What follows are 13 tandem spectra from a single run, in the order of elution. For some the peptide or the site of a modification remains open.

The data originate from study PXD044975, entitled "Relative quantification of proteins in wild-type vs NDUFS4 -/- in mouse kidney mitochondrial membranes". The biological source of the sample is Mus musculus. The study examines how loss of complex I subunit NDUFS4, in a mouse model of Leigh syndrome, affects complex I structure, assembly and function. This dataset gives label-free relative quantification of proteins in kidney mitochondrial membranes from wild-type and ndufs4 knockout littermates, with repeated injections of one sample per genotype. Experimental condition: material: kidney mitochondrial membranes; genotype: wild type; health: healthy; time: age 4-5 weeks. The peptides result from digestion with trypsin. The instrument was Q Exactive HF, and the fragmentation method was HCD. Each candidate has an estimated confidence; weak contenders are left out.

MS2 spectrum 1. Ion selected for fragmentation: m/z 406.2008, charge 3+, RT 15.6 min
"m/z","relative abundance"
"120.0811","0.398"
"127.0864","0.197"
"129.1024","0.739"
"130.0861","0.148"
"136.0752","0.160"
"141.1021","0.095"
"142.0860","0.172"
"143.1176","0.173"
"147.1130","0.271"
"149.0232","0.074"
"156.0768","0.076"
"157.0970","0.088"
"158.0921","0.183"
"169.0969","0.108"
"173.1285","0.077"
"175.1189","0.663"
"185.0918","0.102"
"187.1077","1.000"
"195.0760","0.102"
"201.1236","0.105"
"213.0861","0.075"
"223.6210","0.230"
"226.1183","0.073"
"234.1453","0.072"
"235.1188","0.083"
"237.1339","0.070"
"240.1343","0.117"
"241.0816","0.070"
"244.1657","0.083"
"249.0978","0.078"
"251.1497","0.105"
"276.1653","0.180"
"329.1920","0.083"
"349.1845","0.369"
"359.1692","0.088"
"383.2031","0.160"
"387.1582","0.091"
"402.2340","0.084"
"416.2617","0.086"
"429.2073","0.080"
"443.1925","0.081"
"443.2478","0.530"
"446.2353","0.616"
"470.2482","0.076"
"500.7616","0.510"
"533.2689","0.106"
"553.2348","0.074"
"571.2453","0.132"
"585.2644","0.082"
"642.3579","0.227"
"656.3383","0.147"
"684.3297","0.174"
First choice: DDRPSLSPSSR
Estimated probability: 99%
Monoisotopic mass: 1215.5844 Da
Bonds covered: 6 of 10
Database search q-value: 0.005
From protein: Leucine-rich PPR motif-containing protein, mitochondrial (Lrpprc, Q6PB66)
Identified fragments:
175.12 y1
349.18 y3
446.24 y4
223.62 y4(2+)
533.27 y5
387.16 b3
571.25 b5
684.33 b6
158.09 y1-17
429.21 y4-17
553.23 b5-18
359.17 a3
656.34 a6

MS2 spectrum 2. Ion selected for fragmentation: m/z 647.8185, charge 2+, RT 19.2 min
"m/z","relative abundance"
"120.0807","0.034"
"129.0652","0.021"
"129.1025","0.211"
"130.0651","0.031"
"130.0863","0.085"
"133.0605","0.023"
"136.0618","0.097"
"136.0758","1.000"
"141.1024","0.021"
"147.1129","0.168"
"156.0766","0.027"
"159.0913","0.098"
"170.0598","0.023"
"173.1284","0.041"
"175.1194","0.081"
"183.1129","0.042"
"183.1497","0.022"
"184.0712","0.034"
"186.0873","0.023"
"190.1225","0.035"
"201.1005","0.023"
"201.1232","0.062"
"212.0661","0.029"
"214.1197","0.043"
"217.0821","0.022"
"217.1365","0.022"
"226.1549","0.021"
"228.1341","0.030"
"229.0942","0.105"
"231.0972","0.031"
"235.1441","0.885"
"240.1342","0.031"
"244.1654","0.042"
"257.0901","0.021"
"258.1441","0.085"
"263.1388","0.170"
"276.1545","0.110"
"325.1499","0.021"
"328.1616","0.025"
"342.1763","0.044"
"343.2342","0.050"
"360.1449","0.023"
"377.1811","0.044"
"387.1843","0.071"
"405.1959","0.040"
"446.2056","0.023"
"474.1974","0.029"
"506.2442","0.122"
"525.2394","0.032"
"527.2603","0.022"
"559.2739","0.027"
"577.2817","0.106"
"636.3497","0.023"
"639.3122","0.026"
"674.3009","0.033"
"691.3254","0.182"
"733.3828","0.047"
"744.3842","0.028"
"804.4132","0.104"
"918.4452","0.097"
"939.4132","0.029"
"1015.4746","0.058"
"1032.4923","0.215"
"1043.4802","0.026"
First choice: YVNNLNATEEK
Estimated probability: 99%
Monoisotopic mass: 1293.6201 Da
Bonds covered: 9 of 10
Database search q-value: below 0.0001
From protein: Superoxide dismutase [Mn], mitochondrial (Sod2, P09671)
Identified fragments:
147.11 y1
276.15 y2
405.20 y3
506.24 y4
577.28 y5
691.33 y6
804.41 y7
918.45 y8
1032.49 y9
263.14 b2
377.18 b3
129.10 y1-18
130.09 y1-17
258.14 y2-18
387.18 y3-18
559.27 y5-18
674.30 y6-17
1015.47 y9-17
474.20 b4-17
235.14 a2
186.09 int. NA
214.12 int. VN
228.13 int. NL
229.09 int. NN
231.10 int. TE
328.16 int. VNN
342.18 int. NNL
136.08 immonium Y

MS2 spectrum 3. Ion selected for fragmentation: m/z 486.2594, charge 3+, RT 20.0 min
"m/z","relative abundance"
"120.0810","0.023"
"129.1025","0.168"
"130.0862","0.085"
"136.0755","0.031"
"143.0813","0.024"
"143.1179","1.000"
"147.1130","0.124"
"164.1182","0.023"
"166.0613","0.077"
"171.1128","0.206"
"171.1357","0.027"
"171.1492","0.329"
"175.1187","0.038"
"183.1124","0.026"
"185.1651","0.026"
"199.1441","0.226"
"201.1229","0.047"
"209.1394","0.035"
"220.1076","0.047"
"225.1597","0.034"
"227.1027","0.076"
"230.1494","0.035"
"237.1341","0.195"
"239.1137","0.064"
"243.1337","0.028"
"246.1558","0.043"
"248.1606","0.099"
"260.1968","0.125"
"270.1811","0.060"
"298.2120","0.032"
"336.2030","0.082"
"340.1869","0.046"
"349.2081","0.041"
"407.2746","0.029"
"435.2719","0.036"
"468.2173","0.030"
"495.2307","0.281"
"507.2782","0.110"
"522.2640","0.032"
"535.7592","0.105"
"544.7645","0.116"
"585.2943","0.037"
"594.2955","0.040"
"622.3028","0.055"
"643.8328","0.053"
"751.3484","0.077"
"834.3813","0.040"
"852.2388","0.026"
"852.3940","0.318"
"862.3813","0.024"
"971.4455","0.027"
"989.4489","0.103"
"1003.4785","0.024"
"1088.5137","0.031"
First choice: GLVVVHTEDGTTTK
Estimated probability: 99%
Monoisotopic mass: 1455.7569 Da
Bonds covered: 11 of 13
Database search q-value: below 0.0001
From protein: ATP synthase F(1) complex subunit delta, mitochondrial (Atp5f1d, Q9D3D9)
Identified fragments:
147.11 y1
248.16 y2
349.21 y3
507.28 y5
622.30 y6
751.35 y7
852.39 y8
989.45 y9
495.23 y9(2+)
1088.51 y10
544.76 y10(2+)
594.30 y11(2+)
643.83 y12(2+)
171.11 b2
270.18 b3
129.10 y1-18
130.09 y1-17
230.15 y2-18
834.38 y8-18
971.45 y9-18
535.76 y10-18(2+)
585.29 y11-18(2+)
143.12 a2
171.15 int. VV-28
199.14 int. VV
209.14 int. VH-28
237.13 int. VH
239.11 int. HT
298.21 int. VVV
336.20 int. VVH
435.27 int. VVVH

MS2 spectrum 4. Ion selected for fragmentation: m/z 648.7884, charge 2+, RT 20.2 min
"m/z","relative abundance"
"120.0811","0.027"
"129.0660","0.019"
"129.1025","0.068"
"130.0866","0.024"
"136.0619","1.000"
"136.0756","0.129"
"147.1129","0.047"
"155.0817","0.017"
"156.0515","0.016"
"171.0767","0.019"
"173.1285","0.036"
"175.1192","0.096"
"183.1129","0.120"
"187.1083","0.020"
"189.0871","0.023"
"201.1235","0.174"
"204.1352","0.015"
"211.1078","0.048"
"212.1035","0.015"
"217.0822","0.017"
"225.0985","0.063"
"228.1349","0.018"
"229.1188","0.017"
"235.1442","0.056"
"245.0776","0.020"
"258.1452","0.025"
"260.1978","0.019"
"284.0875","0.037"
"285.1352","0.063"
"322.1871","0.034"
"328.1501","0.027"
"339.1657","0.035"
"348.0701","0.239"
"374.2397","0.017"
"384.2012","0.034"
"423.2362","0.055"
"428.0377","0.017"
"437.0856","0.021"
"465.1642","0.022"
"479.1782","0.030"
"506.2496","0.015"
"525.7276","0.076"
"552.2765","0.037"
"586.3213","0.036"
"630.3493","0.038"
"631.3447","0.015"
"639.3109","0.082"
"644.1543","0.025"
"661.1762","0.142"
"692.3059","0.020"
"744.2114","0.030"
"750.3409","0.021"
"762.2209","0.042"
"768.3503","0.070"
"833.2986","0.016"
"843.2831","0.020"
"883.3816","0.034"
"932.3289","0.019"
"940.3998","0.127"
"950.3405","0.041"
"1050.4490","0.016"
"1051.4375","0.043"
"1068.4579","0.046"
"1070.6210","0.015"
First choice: EVQGN[+0.9840]ESETFR
Estimated probability: 99%
Monoisotopic mass: 1295.5630 Da
Bonds covered: 9 of 10
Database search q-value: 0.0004
From protein: Villin-1 (Vil1, Q62468)
Identified fragments:
175.12 y1
322.19 y2
423.24 y3
552.28 y4
639.31 y5
768.35 y6
883.38 y7
940.40 y8
1068.46 y9
229.12 b2
750.34 y6-18
1050.45 y9-18
1051.44 y9-17
525.73 y9-18(2+)
211.11 b2-18
339.17 b3-18
201.12 a2
120.08 immonium F

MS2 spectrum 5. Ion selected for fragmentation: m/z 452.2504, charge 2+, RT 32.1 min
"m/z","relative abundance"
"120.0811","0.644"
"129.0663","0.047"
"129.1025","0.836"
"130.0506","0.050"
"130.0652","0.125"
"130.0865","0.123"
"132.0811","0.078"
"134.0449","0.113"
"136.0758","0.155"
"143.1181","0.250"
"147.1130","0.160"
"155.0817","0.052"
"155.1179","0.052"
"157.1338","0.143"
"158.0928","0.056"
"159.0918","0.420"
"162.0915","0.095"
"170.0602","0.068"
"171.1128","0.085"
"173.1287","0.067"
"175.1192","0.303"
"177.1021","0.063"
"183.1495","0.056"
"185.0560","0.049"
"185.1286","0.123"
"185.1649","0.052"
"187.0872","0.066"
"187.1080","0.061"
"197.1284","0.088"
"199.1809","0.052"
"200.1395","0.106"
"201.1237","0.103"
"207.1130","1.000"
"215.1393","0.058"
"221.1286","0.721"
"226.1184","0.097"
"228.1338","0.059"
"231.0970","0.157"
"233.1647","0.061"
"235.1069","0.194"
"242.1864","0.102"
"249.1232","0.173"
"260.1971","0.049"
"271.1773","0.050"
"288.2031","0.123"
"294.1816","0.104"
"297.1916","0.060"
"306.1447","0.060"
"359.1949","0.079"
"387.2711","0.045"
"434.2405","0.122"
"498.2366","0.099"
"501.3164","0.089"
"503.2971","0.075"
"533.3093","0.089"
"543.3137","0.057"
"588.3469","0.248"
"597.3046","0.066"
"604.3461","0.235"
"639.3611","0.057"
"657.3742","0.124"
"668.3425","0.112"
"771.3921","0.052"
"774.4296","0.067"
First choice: GAWSNVLR picked at isotope +1
Estimated probability: 90%
Monoisotopic mass: 901.4770 Da
Bonds covered: 6 of 7
Identified fragments:
175.12 y1
288.20 y2
387.27 y3
501.32 y4
588.35 y5
774.43 y6
129.07 b2
158.09 y1-17
271.18 y2-17
159.09 immonium W

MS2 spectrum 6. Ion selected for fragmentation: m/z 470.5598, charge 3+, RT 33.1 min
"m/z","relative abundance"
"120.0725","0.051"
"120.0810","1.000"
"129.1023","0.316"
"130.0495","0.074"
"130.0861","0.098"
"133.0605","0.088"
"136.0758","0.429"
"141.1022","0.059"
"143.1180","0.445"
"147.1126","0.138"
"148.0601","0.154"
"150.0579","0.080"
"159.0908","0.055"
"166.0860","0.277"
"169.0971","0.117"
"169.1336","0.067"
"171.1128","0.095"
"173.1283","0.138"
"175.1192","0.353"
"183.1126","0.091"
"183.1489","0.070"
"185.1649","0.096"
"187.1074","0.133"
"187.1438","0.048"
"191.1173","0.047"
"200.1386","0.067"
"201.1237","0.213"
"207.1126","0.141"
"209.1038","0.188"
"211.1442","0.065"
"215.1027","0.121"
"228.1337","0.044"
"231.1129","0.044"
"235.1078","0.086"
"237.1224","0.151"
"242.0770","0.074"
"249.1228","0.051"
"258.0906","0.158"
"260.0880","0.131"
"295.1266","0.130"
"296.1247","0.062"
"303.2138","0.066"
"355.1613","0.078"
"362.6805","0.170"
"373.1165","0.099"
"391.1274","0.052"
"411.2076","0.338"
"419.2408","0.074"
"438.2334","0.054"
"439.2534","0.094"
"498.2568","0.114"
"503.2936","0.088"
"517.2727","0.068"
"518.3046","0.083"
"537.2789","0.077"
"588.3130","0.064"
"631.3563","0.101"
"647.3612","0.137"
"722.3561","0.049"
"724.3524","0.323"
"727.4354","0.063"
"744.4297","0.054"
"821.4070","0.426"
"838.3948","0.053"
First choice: VDGSMVPPEWHR
Estimated probability: 75%
Identified fragments:
175.12 y1
498.26 y3
724.35 y5
362.68 y5(2+)
821.41 y6
411.21 y6(2+)
215.10 b2
187.11 a2
242.08 int. DGS-18
260.09 int. DGS
391.13 int. DGSM
159.09 immonium W

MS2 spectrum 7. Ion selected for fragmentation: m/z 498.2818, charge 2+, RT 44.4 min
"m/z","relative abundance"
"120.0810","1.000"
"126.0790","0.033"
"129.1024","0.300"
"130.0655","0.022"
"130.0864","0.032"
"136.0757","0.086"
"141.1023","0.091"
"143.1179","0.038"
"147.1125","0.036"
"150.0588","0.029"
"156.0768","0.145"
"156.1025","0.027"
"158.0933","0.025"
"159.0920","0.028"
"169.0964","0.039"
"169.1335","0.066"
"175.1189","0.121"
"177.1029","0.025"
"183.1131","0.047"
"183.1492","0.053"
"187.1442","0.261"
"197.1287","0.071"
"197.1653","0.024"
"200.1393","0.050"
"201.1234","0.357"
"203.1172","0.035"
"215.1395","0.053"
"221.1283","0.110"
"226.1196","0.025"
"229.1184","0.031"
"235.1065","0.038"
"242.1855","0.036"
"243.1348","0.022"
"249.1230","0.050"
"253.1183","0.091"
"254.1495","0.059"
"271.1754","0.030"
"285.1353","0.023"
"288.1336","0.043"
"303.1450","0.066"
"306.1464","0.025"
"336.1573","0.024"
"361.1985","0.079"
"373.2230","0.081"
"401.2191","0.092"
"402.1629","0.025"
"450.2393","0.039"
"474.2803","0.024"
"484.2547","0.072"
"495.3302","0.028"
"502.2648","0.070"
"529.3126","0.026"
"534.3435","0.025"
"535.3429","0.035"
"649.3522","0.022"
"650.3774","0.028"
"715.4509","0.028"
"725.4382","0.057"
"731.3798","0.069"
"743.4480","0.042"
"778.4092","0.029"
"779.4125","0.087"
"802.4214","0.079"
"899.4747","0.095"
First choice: KLPVGFTFS
Estimated probability: 35%
Identified fragments:
253.12 y2
242.19 b2
495.33 b5
743.45 b7
235.11 y2-18
336.16 y3-18
725.44 b7-18
715.45 a7
254.15 int. PVG
288.13 int. GFT-18
306.15 int. GFT
401.22 int. PVGF
502.26 int. PVGFT
120.08 immonium F

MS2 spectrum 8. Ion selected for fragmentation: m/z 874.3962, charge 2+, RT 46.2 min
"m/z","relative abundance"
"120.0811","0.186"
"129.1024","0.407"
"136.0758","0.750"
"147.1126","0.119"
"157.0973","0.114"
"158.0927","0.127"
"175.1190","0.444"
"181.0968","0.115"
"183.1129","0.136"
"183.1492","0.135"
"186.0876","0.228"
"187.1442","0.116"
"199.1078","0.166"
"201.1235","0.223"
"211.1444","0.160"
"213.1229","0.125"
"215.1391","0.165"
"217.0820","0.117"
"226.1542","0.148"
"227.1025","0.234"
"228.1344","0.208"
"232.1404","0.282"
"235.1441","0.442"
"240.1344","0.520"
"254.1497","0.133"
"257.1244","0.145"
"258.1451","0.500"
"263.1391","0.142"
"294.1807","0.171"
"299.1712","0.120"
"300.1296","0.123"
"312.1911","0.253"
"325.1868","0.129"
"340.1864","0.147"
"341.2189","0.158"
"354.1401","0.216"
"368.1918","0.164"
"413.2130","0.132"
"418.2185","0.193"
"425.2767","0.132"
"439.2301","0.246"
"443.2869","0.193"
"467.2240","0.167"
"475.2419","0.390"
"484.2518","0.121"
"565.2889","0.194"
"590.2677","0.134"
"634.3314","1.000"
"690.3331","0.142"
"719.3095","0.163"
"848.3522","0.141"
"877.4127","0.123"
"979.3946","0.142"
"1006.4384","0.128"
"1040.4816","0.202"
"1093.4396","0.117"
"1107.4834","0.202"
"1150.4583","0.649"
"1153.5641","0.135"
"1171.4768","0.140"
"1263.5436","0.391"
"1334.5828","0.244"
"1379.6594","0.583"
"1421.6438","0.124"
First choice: VYGSGLTDQM[+15.9949]DFWGR
Estimated probability: 50%
Identified fragments:
175.12 y1
232.14 y2
418.22 y3
565.29 y4
1171.48 y9
263.14 b2
158.09 y1-17
1006.44 y8-64
1107.48 y9-64
1421.64 y13-64
235.14 a2
120.08 immonium F
136.08 immonium Y

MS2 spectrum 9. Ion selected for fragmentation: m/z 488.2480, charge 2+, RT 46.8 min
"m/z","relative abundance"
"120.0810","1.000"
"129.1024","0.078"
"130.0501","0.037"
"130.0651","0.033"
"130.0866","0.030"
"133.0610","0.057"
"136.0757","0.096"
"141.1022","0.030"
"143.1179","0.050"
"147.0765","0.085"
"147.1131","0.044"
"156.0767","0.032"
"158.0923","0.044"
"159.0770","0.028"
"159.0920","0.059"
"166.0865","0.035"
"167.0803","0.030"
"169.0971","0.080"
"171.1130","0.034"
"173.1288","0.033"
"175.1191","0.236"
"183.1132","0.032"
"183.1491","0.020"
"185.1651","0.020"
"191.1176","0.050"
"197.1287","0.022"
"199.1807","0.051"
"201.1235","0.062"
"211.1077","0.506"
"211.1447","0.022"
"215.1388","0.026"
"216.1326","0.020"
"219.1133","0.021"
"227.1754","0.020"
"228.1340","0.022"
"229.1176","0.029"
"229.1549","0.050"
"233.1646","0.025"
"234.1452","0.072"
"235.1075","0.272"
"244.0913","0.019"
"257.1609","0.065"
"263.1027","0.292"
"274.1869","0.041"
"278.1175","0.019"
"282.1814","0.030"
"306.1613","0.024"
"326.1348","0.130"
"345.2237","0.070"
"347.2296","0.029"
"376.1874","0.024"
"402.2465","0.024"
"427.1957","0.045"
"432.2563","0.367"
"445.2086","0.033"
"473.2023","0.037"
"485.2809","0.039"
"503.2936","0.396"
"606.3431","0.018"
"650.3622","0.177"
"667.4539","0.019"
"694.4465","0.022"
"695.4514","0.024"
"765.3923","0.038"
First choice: LN[-17.0265]DFASAVR
Estimated probability: 75%
Identified fragments:
175.12 y1
274.19 y2
345.22 y3
432.26 y4
503.29 y5
650.36 y6
765.39 y7
211.11 b2
326.13 b3
473.20 b4
158.09 y1-17
257.16 y2-17
485.28 y5-18
183.11 a2
445.21 a4
143.12 int. AV-28
159.08 int. AS
171.11 int. AV
191.12 int. FA-28
219.11 int. FA
235.11 int. DF-28
263.10 int. DF
120.08 immonium F

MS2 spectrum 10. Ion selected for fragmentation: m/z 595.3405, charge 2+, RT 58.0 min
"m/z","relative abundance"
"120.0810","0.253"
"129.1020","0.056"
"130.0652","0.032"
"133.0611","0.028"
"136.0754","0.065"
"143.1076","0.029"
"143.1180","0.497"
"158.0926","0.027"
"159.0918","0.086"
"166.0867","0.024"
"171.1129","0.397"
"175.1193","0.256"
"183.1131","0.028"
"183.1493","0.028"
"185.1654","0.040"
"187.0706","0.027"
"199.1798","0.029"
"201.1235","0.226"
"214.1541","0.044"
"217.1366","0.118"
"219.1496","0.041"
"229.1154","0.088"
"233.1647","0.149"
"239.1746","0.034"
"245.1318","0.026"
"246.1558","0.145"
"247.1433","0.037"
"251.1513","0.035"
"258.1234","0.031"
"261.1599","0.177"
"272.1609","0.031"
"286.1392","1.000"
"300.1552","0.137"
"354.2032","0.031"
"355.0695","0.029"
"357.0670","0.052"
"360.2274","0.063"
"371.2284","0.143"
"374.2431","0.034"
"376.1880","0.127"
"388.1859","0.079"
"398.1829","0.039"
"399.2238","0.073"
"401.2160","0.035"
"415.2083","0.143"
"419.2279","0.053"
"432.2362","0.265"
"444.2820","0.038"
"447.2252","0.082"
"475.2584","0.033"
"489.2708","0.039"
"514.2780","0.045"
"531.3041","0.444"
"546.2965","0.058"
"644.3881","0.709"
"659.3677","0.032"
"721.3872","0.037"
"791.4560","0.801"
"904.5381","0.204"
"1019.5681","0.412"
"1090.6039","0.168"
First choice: VADLFIVWAR
Estimated probability: 99%
Monoisotopic mass: 1188.6655 Da
Bonds covered: 9 of 9
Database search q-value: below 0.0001
From protein: Glutaryl-CoA dehydrogenase, mitochondrial (Gcdh, Q60759)
Identified fragments:
175.12 y1
246.16 y2
432.24 y3
531.30 y4
644.39 y5
791.46 y6
904.54 y7
1019.57 y8
1090.60 y9
171.11 b2
286.14 b3
399.22 b4
546.30 b5
158.09 y1-17
415.21 y3-17
514.28 y4-17
143.12 a2
371.23 a4
187.07 int. AD
233.16 int. LF-28
258.12 int. WA
261.16 int. LF
300.16 int. ADL
360.23 int. FIV
374.24 int. LFI
376.19 int. DLF
447.23 int. ADLF
489.27 int. DLFI
120.08 immonium F
159.09 immonium W

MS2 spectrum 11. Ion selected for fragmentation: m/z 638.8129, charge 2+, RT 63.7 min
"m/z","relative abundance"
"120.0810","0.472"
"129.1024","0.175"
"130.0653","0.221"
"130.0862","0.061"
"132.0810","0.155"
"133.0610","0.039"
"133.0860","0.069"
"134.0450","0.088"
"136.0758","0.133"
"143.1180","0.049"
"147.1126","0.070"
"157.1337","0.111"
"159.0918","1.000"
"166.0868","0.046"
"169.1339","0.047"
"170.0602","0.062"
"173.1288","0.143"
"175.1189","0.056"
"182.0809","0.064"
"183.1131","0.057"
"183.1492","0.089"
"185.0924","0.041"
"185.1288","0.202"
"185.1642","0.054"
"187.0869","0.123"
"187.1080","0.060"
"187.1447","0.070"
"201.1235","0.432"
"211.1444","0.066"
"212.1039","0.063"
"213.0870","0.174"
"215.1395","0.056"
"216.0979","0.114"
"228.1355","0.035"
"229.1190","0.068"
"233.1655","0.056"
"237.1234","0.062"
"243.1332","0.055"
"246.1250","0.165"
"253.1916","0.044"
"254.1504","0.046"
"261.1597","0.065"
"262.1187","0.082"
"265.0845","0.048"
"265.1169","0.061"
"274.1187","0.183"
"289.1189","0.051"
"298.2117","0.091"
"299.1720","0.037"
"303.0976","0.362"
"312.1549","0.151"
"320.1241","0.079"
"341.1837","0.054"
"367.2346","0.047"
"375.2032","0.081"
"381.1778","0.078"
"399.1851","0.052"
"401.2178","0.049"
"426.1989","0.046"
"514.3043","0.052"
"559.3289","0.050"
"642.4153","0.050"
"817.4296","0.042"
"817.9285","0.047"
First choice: LALFNPDVSWD
Estimated probability: 50%
Identified fragments:
134.05 y1
320.12 y2
185.13 b2
298.21 b3
559.33 b5
157.13 a2
312.15 int. PDV
375.20 int. LFN
399.19 int. PDVS
426.20 int. NPDV
120.08 immonium F
159.09 immonium W

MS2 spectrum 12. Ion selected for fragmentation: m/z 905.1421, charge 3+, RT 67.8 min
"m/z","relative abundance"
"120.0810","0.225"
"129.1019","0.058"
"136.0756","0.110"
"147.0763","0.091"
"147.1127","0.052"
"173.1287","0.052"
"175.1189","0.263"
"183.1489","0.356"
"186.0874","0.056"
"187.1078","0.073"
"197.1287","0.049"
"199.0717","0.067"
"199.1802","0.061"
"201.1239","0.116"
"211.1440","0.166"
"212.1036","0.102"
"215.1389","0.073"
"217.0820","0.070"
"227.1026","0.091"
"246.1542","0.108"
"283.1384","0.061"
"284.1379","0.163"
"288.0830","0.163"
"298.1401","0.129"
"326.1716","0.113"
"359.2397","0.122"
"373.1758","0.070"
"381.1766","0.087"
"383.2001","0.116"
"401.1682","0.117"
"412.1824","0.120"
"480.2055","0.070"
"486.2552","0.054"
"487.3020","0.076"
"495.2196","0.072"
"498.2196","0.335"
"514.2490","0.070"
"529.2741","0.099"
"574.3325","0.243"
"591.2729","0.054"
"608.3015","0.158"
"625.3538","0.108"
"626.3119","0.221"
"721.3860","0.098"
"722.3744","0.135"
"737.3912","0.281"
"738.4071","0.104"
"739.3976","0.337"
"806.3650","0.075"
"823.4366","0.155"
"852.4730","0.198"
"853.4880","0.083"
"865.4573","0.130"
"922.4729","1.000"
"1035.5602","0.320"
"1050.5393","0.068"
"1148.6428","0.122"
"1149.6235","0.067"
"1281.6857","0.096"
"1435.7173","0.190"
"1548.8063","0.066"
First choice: NPAETLLLSEPLN[+0.9840]GDLLGQYSQLAR
Estimated probability: 95%
Monoisotopic mass: 2712.3970 Da
Bonds covered: 19 of 24
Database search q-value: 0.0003
From protein: Deaminated glutathione amidase (Nit1, Q8VDK1)
Identified fragments:
175.12 y1
246.15 y2
359.24 y3
487.30 y4
574.33 y5
737.39 y6
865.46 y7
922.47 y8
1035.56 y9
1148.64 y10
1435.72 y13
1548.81 y14
823.44 y15(2+)
212.10 b2
283.14 b3
412.18 b4
626.31 b6
739.40 b7
852.47 b8
495.22 b5-18
608.30 b6-18
721.39 b7-18
722.37 b7-17
1050.54 b10-18
173.13 int. LS-28
183.15 int. PL-28
186.09 int. GQ
197.13 int. TL-18
199.07 int. SE-18
201.12 int. LS
211.14 int. PL
215.14 int. TL
217.08 int. SE
227.10 int. EP
288.08 int. N[+0.9840]GD
298.14 int. PAE
326.17 int. PLN[+0.9840]
401.17 int. LN[+0.9840]GD
498.22 int. PLN[+0.9840]GD
625.35 int. PAETLL
136.08 immonium Y

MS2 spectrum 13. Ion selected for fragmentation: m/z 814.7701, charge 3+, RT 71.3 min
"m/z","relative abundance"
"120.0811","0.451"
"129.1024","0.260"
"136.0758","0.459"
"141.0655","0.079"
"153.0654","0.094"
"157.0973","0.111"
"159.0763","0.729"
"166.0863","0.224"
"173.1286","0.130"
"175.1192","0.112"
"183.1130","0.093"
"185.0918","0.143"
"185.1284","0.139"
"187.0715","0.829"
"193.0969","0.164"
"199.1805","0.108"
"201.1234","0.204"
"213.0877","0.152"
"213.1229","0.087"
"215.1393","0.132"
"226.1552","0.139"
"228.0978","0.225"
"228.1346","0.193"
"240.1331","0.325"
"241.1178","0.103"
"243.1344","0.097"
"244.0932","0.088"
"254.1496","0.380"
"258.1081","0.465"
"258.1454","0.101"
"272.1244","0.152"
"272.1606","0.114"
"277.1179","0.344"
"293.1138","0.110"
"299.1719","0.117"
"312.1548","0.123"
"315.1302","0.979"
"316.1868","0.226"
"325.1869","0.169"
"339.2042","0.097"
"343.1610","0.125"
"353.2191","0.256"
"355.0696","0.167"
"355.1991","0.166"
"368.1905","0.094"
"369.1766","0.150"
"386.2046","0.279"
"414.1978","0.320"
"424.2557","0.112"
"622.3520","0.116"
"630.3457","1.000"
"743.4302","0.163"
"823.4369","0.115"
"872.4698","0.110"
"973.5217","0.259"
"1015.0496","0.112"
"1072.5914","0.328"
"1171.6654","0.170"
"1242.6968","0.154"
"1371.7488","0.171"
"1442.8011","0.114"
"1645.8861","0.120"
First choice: DAAGVASLLTTAEAVVTEIPKEEK
Estimated probability: 99%
Monoisotopic mass: 2441.2901 Da
Bonds covered: 12 of 23
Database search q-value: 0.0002
From protein: 60 kDa heat shock protein, mitochondrial (Hspd1, P63038)
Identified fragments:
630.35 y5
743.43 y6
872.47 y7
973.52 y8
1072.59 y9
1171.67 y10
1242.70 y11
1371.75 y12
1015.05 y19(2+)
187.07 b2
258.11 b3
315.13 b4
414.20 b5
129.10 y1-18
258.15 y2-18
159.08 a2
386.20 a5
157.10 int. GV
173.13 int. SL-28
183.11 int. SL-18
201.12 int. SL
215.14 int. LT
226.16 int. PK
228.13 int. AGV
243.13 int. EI
254.15 int. ASL-18
272.12 int. AEA
272.16 int. ASL
299.17 int. AAGV
316.19 int. LTT
355.20 int. PKE